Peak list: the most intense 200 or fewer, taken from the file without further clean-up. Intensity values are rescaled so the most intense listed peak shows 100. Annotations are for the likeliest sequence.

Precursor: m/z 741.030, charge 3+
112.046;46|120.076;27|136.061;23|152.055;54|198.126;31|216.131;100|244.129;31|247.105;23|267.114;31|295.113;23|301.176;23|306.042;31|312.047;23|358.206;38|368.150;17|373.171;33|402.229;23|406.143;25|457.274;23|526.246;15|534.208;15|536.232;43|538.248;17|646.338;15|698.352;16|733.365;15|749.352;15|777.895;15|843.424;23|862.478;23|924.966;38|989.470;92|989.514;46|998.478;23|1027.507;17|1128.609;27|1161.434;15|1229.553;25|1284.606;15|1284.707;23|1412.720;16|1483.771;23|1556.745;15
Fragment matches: 358.21 y4, 457.27 y5 +V, 862.48 y8 +LYE, 1412.72 y13, 1483.77 y14 +A, 777.90 y15(2+) +A, 843.42 y16(2+) +M, 924.97 y17(2+) +Y, 989.47 y18(2+) +E, 244.13 b2 +[Carbamidomethyl]-SV, 373.17 b3 +E, 536.23 b4 +Y, 698.35 y13-17(2+), 733.37 y14-18(2+), 216.13 a2, 267.11 internal YM-28, 295.11 internal YM
Rank 1: [Carbamidomethyl]-SVEYMAAQGVEHLYEVGPGK (very low, 25%) or something else (moderate, 75%)

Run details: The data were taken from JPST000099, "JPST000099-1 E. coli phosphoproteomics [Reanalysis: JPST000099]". The biological source of the sample is Escherichia coli. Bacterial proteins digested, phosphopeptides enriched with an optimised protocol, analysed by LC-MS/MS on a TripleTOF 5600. Recorded for this sample: extract: phosphopeptide enrichment. The protease here was trypsin. Tandem mass spectra were obtained on TripleTOF 5600.